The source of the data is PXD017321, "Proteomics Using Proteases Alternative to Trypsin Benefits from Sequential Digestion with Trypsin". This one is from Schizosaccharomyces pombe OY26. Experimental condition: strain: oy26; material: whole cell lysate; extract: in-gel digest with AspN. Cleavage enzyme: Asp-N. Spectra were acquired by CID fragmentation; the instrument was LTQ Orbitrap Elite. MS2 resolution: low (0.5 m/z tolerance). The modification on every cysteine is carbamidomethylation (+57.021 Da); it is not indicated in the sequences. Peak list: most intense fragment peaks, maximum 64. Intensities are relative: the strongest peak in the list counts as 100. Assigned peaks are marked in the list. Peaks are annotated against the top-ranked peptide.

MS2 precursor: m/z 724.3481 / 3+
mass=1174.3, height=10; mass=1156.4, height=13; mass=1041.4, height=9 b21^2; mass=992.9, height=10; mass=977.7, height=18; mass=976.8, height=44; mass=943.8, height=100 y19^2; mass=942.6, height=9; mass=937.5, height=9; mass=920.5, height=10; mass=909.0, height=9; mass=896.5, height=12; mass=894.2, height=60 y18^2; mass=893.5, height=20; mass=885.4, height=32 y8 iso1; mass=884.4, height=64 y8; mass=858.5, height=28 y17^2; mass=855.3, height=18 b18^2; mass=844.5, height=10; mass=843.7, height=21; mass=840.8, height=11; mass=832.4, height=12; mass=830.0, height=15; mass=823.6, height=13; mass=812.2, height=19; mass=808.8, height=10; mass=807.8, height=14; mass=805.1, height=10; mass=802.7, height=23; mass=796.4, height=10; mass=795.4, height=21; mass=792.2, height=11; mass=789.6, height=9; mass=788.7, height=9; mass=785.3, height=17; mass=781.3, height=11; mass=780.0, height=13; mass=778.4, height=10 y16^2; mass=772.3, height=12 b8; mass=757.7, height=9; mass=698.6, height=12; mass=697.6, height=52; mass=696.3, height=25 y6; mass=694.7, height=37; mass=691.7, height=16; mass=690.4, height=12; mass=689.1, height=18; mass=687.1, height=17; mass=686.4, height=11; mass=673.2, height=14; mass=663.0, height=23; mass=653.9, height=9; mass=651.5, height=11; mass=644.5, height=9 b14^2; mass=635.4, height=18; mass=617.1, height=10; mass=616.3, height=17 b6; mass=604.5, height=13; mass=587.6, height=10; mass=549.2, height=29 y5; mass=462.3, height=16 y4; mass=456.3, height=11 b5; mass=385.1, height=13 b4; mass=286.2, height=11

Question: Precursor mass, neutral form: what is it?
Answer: Taking the proton mass 1.00728 off the m/z and then multiplying by 3 gives 2170.022 Da.

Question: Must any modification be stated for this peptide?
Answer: No, none.

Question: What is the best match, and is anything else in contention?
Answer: DAVVACVGGGSNSIGMFSPFKA (confidence 99%)

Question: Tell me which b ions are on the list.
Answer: b4, b5, b6, b8, b14, b18 and b21.

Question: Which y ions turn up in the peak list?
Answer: y4, y5, y6, y8, y16, y17, y18 and y19.